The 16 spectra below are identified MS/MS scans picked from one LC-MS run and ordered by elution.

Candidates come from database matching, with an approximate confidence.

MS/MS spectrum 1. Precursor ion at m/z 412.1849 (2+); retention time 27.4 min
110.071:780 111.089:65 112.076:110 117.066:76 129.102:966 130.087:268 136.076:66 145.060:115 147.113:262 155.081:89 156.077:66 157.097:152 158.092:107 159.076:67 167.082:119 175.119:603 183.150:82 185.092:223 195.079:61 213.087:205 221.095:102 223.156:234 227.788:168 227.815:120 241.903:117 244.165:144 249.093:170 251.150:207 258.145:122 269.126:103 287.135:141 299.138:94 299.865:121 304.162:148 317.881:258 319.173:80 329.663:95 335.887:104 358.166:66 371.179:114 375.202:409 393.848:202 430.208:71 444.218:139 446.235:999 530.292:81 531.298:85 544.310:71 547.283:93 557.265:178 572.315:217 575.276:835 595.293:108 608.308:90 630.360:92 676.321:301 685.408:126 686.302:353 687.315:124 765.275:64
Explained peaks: y_1+ (175.119), y_2+ (304.162), y_3+ (375.202), y_4+ (446.235), y_5+ (575.276), y_6+ (676.321), b_2+ (249.093), y_1-NH3+ (158.092), y_2-NH3+ (287.135), y_3-NH3+ (358.166), y_5-H2O+ (557.265), y_6-H2O++ (329.663), b_2-CH4SO+ (185.092), a_2+ (221.095)
Putative peptide: M(ox)TEAAER (prob. 99%)
Mods: oxidation on M1 | Bonds covered: 6 of 6 | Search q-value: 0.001 | Neutral mass: 822.355 Da

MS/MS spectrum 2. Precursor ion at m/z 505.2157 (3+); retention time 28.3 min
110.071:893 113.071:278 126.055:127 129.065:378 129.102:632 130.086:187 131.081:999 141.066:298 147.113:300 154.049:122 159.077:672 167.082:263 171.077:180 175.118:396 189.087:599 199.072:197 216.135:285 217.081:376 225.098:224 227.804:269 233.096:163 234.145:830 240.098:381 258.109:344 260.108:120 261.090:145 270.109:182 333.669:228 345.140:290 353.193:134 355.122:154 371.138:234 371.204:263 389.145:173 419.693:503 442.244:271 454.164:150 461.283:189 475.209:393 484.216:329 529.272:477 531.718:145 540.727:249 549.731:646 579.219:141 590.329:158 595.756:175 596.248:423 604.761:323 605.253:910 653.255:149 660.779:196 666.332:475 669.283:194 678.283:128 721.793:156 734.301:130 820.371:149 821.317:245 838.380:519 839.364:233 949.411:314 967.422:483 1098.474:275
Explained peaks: y_1+ (147.113), y_2+ (234.145), y_3+ (371.204), y_4+ (442.244), y_5+ (529.272), y_6+ (666.332), y_6++ (333.669), y_8+ (838.380), y_8++ (419.693), y_9+ (967.422), y_9++ (484.216), y_10++ (549.731), y_12++ (678.283), b_2+ (159.077), y_1-H2O+ (129.102), y_1-NH3+ (130.086), y_2-H2O+ (216.135), y_3-H2O+ (353.193), y_8-H2O+ (820.371), y_9-H2O+ (949.411), y_9-H2O++ (475.209), y_10-H2O++ (540.727), y_11-H2O++ (604.761), y_11-NH3++ (605.253), y_12-H2O++ (669.283), b_2-H2O+ (141.066), b_3-H2O+ (270.109), a_2+ (131.081), int SE-CO (189.087), int SE-H2O (199.072), int SE (217.081), int HS (225.098), int ME-CO (233.096), int EQ-H2O (240.098), int EQ (258.109), int QM (260.108), int ME (261.090), int SEQ (345.140), immonium H (110.071)
Putative peptide: ASEQMEGDHSAHSK (prob. 99%)
Mods: none | Bonds covered: 10 of 13 | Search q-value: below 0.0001 | Neutral mass: 1512.625 Da

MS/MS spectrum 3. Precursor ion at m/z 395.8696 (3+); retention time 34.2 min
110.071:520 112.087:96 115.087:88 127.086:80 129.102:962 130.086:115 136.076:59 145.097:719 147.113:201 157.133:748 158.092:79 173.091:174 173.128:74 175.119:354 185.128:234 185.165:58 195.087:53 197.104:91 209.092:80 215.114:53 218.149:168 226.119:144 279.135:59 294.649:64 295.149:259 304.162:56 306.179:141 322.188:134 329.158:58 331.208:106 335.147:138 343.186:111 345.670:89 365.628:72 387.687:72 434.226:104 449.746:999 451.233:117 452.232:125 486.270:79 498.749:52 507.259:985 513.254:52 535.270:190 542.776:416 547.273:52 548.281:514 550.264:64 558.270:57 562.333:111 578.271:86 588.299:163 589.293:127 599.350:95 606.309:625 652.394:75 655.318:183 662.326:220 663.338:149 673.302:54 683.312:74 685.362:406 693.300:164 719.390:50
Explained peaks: y_1+ (175.119), y_3+ (331.208), y_6+ (685.362), y_6++ (343.186), y_8++ (449.746), y_9++ (507.259), y_10++ (542.776), b_2+ (173.091), y_1-NH3+ (158.092), y_2-NH3+ (215.114), y_9-NH3++ (498.749), a_2+ (145.097), int DGR (329.158), immonium R-NH3 (112.087)
Putative peptide: TADGRPQEVGR (prob. 99%)
Mods: none | Bonds covered: 6 of 10 | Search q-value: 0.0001 | Neutral mass: 1184.587 Da

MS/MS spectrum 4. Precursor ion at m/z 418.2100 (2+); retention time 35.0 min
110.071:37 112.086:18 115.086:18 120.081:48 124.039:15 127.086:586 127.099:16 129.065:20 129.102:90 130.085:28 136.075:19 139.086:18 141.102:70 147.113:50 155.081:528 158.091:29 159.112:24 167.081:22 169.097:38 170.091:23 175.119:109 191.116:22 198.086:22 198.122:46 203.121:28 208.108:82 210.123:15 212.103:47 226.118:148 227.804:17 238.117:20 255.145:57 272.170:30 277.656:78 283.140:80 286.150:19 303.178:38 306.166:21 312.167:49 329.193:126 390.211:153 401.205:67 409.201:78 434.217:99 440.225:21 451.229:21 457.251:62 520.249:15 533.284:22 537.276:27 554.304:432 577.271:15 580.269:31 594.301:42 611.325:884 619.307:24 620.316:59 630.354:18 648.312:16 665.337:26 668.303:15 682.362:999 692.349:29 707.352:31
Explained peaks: y_1+ (175.119), y_2+ (303.178), y_3+ (434.217), y_4+ (533.284), y_5+ (620.316), y_6+ (707.352), y_1-NH3+ (158.091), y_2-NH3+ (286.150), b_2-H2O+ (198.086), prec-H2O++ (409.201), immonium R-NH3 (112.086)
Putative peptide: QSSVMQR (prob. 90%)
Mods: none | Bonds covered: 6 of 6 | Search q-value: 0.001 | Neutral mass: 834.405 Da

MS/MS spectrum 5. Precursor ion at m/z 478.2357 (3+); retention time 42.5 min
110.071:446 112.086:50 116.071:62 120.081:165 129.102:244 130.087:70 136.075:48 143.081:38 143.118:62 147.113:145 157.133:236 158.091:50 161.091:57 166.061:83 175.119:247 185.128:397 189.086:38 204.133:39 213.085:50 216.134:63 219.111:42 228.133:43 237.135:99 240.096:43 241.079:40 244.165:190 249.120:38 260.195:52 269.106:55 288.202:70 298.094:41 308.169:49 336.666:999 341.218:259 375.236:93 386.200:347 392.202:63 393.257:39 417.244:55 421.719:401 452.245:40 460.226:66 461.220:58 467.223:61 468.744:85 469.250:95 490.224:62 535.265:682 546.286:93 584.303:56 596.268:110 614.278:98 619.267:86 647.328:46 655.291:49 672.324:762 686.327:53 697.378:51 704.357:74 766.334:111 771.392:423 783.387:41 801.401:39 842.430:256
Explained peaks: y_1+ (175.119), y_2+ (288.202), y_3+ (417.244), y_4+ (546.286), y_5+ (647.328), y_6+ (704.357), y_7+ (801.401), y_1-NH3+ (158.091), y_7-H2O+ (783.387), y_7-H2O++ (392.202), b_2-H2O+ (213.085), b_6-H2O+ (614.278), immonium R-NH3 (112.086)
Putative peptide: ETSKGEPGTEEIR (prob. 90%)
Mods: none | Bonds covered: 7 of 12 | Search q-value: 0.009 | Neutral mass: 1431.685 Da
Probably co-isolated: IAVHC(cam)TVR [z=2] - b_2+ (185.128), y_3+ (375.236), y_4+ (535.265), y_5+ (672.324), y_6+ (771.392), y_7+ (842.430)

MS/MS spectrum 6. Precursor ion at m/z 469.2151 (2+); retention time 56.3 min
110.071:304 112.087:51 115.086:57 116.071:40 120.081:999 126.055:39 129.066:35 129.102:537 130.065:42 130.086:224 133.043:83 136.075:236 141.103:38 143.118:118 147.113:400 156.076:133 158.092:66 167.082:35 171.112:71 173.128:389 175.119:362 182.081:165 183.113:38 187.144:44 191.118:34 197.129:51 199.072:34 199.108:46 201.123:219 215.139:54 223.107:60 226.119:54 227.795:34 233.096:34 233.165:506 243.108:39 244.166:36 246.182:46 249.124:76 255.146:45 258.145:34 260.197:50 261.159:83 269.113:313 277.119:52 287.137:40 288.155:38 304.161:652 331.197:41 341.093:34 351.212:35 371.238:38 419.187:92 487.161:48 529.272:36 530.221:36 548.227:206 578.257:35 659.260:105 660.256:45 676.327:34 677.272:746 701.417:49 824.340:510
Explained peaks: y_1+ (175.119), y_2+ (304.161), y_3+ (419.187), y_4+ (548.227), y_5+ (677.272), y_6+ (824.340), b_2+ (261.159), y_1-NH3+ (158.092), y_2-NH3+ (287.137), y_4-H2O+ (530.221), y_5-H2O+ (659.260), a_2+ (233.165), int FE-CO (249.124), int FE (277.119), immonium R-NH3 (112.087), immonium F (120.081)
Putative peptide: LFEEDER (prob. 99%)
Mods: none | Bonds covered: 6 of 6 | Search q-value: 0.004 | Neutral mass: 936.416 Da

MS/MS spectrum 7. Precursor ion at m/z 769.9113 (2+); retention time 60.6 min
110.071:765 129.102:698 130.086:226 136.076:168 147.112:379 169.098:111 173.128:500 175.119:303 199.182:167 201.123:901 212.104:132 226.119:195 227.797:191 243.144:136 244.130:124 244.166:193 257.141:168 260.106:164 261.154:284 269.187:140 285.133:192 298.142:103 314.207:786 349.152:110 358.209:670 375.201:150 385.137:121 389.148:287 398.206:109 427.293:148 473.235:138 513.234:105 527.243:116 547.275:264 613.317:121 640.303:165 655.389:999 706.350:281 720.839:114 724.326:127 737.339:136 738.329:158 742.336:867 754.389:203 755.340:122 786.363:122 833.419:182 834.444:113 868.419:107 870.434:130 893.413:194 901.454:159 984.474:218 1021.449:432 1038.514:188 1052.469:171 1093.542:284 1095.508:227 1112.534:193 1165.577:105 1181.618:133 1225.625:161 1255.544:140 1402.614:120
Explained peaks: y_1+ (147.112), y_2+ (261.154), y_3+ (358.209), y_4+ (473.235), y_7+ (742.336), y_8+ (870.434), y_9+ (984.474), y_10+ (1112.534), y_11+ (1225.625), y_11++ (613.317), b_2+ (201.123), b_3+ (314.207), b_4+ (427.293), b_11+ (1181.618), y_1-H2O+ (129.102), y_1-NH3+ (130.086), y_2-H2O+ (243.144), y_2-NH3+ (244.130), y_7-H2O+ (724.326), y_10-NH3+ (1095.508), a_2+ (173.128), int PGDD (385.137), int KPGD (398.206)
Putative peptide: SLLIQNKPGDDPNK (prob. 99%)
Mods: none | Bonds covered: 10 of 13 | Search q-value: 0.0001 | Neutral mass: 1537.808 Da

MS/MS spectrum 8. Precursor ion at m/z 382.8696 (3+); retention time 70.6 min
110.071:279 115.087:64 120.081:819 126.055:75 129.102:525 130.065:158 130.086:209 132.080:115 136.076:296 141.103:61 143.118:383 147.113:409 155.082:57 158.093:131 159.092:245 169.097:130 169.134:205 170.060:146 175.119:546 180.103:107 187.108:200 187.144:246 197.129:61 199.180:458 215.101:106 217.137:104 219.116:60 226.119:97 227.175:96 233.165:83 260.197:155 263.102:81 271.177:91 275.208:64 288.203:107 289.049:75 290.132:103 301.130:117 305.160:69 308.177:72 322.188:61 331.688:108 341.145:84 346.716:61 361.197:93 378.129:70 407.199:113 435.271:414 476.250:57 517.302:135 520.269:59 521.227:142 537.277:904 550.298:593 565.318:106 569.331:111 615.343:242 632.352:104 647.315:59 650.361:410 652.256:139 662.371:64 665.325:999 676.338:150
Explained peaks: y_1+ (147.113), y_2+ (275.208), y_5+ (615.343), y_5++ (308.177), y_1-H2O+ (129.102), y_1-NH3+ (130.086), y_3-NH3++ (187.108), a_2+ (290.132), immonium W (159.092)
Putative peptide: MWTLPQDKK (prob. 90%)
Mods: none | Bonds covered: 3 of 8 | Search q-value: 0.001 | Neutral mass: 1145.587 Da

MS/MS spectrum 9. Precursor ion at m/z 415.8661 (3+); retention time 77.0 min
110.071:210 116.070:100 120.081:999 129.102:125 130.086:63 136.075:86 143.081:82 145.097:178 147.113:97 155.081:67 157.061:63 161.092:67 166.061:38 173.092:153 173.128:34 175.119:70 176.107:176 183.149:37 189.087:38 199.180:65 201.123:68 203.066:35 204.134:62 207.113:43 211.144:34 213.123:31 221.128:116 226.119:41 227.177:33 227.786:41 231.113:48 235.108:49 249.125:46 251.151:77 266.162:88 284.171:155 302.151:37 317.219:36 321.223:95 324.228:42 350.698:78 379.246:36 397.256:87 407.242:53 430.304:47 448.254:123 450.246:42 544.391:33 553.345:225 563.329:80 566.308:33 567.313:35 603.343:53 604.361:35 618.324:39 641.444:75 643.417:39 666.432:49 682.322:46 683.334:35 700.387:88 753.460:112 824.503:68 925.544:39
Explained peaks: y_1+ (175.119), y_3+ (450.246), y_4+ (563.329), y_5+ (700.387), y_5++ (350.698), y_6++ (407.242), b_2+ (203.066), immonium H (110.071), immonium F (120.081)
Putative peptide: SDDDIHLQFR (prob. 99%)
Mods: none | Bonds covered: 6 of 9 | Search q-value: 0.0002 | Neutral mass: 1244.576 Da
Probably co-isolated: FTATASLGVIHK [z=3] - y_1+ (147.113), b_2+ (249.125), y_2+ (284.171), y_3+ (397.256), y_5+ (553.345), y_6+ (666.432), y_7+ (753.460), y_8+ (824.503), y_9+ (925.544)

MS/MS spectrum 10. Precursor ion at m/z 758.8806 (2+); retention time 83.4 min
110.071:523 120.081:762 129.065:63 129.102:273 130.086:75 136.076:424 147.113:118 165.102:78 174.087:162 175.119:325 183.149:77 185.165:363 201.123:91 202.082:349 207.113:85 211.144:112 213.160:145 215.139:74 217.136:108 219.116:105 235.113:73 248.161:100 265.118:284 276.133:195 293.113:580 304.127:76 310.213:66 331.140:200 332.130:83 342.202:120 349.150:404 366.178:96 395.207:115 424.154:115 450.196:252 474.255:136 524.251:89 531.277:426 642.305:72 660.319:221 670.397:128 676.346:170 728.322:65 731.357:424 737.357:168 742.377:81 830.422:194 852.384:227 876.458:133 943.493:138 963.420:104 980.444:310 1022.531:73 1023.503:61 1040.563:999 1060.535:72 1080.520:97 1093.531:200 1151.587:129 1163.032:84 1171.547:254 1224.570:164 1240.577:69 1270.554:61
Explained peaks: y_1+ (147.113), y_2+ (248.161), y_4+ (474.255), y_5+ (531.277), y_6+ (660.319), y_7+ (731.357), y_7++ (366.178), y_8+ (830.422), y_10+ (1040.563), b_2+ (202.082), b_3+ (349.150), y_1-H2O+ (129.102), y_1-NH3+ (130.086), y_6-H2O+ (642.305), y_11-NH3+ (1151.587), b_3-H2O+ (331.140), a_2+ (174.087), int PL-CO (183.149), int LV-CO (185.165), int PL (211.144), int LV (213.160), int FQ (276.133), int PLV (310.213), immonium F (120.081)
Putative peptide: NSFQPLVAEGPETK (prob. 90%)
Mods: none | Bonds covered: 10 of 13 | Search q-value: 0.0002 | Neutral mass: 1515.747 Da

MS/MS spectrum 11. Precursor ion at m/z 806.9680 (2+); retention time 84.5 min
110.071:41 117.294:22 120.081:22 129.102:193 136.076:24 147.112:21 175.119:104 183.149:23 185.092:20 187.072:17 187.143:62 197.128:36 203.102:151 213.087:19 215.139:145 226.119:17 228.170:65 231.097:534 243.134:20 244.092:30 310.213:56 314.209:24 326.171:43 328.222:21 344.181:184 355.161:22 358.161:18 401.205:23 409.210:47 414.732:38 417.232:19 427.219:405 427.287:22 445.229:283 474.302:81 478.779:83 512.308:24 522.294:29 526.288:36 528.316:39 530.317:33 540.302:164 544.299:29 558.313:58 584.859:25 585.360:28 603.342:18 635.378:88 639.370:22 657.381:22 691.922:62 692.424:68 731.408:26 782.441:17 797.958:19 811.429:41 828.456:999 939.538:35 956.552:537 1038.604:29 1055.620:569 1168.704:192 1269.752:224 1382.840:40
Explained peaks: y_1+ (175.119), y_4+ (474.302), y_5+ (603.342), y_6+ (731.408), y_7+ (828.456), y_7++ (414.732), y_8+ (956.552), y_8++ (478.779), y_9+ (1055.620), y_9++ (528.316), y_10+ (1168.704), y_10++ (584.859), y_11+ (1269.752), y_11++ (635.378), y_12+ (1382.840), y_12++ (691.922), b_2+ (231.097), b_3+ (344.181), b_4+ (445.229), b_5+ (558.313), b_6+ (657.381), y_7-NH3+ (811.429), b_2-H2O+ (213.087), b_3-H2O+ (326.171), b_4-H2O+ (427.219), b_5-H2O+ (540.302), b_6-H2O+ (639.370), a_2+ (203.102), a_4+ (417.232), a_5+ (530.317), prec-H2O++ (797.958), int IT-CO (187.143), int IT-H2O (197.128), int IT (215.139), int PQ (226.119), int VK (228.170), int EI (243.134), int ITI-H2O (310.213), int TIV (314.209), int ITI (328.222), int PQE (355.161), y_10++ iso1 (585.360), y_12++ iso1 (692.424)
Putative peptide: TEITIVKPQESVLR (prob. 99%)
Mods: none | Bonds covered: 10 of 13 | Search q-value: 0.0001 | Neutral mass: 1611.921 Da

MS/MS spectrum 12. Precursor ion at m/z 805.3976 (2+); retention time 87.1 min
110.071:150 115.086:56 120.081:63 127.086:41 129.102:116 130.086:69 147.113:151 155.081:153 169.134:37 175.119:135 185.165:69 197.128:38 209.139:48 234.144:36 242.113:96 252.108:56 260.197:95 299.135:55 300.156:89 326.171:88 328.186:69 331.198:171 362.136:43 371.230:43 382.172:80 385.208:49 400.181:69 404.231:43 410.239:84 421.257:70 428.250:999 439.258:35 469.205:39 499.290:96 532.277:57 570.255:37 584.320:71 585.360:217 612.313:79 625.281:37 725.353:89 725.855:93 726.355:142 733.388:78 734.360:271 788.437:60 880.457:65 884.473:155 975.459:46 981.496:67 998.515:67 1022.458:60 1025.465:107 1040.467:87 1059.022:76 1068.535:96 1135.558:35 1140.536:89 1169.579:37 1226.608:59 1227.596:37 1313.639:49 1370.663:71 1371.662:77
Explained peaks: y_1+ (147.113), y_2+ (234.144), y_3+ (331.198), y_4+ (428.250), y_5+ (499.290), y_7+ (733.388), y_8+ (880.457), y_9+ (981.496), y_10+ (1068.535), y_11+ (1169.579), y_12+ (1226.608), y_13+ (1313.639), y_14+ (1370.663), y_15++ (734.360), y_1-H2O+ (129.102), y_1-NH3+ (130.086), y_4-H2O+ (410.239), y_15-H2O++ (725.353), a_2+ (115.086), int PG-CO (127.086), int PG (155.081), int PGS (242.113), int PGSG (299.135), int PGSGT (400.181), immonium F (120.081), y_15-H2O++ iso1 (725.855), y_15-H2O++ iso2 (726.355), y_14+ iso1 (1371.662)
Putative peptide: AAPGSGTSTFSFAPPSK (prob. 99%)
Mods: none | Bonds covered: 14 of 16 | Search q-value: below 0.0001 | Neutral mass: 1608.781 Da

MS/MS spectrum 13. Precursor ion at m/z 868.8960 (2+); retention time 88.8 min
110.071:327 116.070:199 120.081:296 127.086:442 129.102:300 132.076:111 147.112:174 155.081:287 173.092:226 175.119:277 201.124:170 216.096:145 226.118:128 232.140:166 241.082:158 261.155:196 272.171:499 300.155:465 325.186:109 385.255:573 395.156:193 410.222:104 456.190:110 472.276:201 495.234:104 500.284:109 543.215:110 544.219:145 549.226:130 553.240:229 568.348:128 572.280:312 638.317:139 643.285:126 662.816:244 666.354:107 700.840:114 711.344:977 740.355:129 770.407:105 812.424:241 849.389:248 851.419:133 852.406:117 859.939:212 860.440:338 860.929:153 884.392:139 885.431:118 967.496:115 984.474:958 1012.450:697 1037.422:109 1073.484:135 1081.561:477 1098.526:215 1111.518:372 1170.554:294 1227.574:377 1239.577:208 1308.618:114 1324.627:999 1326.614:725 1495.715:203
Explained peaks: y_1+ (175.119), y_2+ (272.171), y_3+ (385.255), y_4+ (500.284), y_7+ (812.424), y_9+ (984.474), y_10+ (1170.554), y_11+ (1227.574), y_12+ (1324.627), y_12++ (662.816), y_13++ (711.344), b_2-H2O+ (241.082), b_4-H2O+ (395.156), b_6-H2O+ (549.226), int PGWD (456.190), int PPGWD (553.240), int PSQDLP (638.317)
Putative peptide: EEGPPGWDGPSQDLPR (prob. 99%)
Mods: none | Bonds covered: 10 of 15 | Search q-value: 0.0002 | Neutral mass: 1735.777 Da

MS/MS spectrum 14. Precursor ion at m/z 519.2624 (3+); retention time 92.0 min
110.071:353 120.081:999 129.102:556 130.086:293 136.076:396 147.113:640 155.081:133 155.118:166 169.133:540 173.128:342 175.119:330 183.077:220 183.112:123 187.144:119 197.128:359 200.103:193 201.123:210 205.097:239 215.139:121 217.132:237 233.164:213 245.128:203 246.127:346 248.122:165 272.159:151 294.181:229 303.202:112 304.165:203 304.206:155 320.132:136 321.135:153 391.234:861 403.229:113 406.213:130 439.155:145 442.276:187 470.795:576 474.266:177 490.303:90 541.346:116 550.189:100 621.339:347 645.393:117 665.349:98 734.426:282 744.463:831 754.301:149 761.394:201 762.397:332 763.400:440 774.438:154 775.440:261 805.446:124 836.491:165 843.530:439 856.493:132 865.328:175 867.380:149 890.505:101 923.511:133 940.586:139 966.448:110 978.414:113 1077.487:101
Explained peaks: y_1+ (147.113), y_2+ (294.181), y_3+ (391.234), y_4+ (490.303), y_7+ (805.446), y_7++ (403.229), b_2+ (200.103), y_1-H2O+ (129.102), y_1-NH3+ (130.086), b_2-NH3+ (183.077), int DEGH (439.155), immonium H (110.071), immonium F (120.081)
Putative peptide: AQDEGHLSDIVPFK (prob. 99%)
Mods: none | Bonds covered: 6 of 13 | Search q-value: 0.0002 | Neutral mass: 1554.765 Da
Probably co-isolated: FGVIFAGAQK [z=2] - b_2+ (205.097), b_3+ (304.165), y_5+ (474.266), y_6+ (621.339), y_9+ (890.505)

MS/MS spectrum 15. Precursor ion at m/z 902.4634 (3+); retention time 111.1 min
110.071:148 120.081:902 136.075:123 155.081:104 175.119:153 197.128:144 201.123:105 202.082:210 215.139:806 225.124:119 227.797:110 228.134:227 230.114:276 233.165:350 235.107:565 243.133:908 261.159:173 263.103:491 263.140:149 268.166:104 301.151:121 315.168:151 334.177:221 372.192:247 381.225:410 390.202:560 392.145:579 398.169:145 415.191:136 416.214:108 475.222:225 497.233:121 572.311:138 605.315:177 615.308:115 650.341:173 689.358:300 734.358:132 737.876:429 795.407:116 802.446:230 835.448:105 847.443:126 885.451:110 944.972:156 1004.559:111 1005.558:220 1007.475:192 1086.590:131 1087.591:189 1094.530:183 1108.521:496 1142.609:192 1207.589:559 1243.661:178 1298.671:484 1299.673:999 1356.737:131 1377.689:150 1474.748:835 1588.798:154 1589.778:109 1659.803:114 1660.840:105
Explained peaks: y_3+ (381.225), y_5+ (605.315), y_6+ (734.358), y_7+ (847.443), y_8+ (1007.475), y_9+ (1108.521), y_10+ (1207.589), y_12+ (1377.689), y_12++ (689.358), y_13+ (1474.748), y_13++ (737.876), y_14+ (1588.798), y_17++ (944.972), b_2+ (243.133), b_3+ (390.202), b_2-H2O+ (225.124), b_3-H2O+ (372.192), b_5-H2O+ (572.311), a_2+ (215.139), int PG (155.081), int IS (201.123), int SN (202.082), int NI (228.134), int TQ (230.114), int IF-CO (233.165), int IF (261.159), int PGI (268.166), int TQA (301.151), int ISN (315.168), int TQAN (415.191), int SNIT (416.214), immonium H (110.071), immonium F (120.081)
Putative peptide: EIFISNITQANPGIVTC(cam)LESHPHK (prob. 99%)
Mods: carbamidomethylation on C17 | Bonds covered: 13 of 23 | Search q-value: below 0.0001 | Neutral mass: 2704.368 Da

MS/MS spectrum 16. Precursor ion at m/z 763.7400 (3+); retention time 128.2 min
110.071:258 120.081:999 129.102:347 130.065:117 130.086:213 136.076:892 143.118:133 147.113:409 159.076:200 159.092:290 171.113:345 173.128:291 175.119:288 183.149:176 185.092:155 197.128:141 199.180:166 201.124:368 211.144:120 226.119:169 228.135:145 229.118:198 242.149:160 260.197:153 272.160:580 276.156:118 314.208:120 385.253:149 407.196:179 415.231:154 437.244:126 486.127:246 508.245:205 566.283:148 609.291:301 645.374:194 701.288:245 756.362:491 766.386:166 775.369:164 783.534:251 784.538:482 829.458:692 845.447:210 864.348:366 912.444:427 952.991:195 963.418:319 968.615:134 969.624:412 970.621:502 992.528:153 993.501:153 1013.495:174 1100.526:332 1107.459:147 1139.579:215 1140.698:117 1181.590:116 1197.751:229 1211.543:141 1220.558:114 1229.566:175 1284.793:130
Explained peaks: y_1+ (175.119), y_3+ (385.253), y_5+ (645.374), y_7+ (829.458), y_7++ (415.231), y_8+ (992.528), y_9+ (1139.579), y_16++ (952.991), b_2+ (159.076), b_3+ (272.160), int PPLEE (566.283), immonium F (120.081), immonium Y (136.076)
Putative peptide: SALIPPLEETVFYPSPYPIR (prob. 90%)
Mods: none | Bonds covered: 9 of 19 | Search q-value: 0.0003 | Neutral mass: 2288.198 Da
Probably co-isolated: WGEAGAEYVVESTGVFTTMEK [z=3] - y_1+ (147.113), y_2+ (276.156), y_3+ (407.196), y_4+ (508.245), y_5+ (609.291), b_7+ (701.288), y_6+ (756.362), b_8+ (864.348), y_8+ (912.444), b_9+ (963.418), y_9+ (1013.495), y_10+ (1100.526), y_11+ (1229.566)

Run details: Sampled organism(s): Mus musculus. The digestion used trypsin. Instrument: Orbitrap Exploris 480, HCD.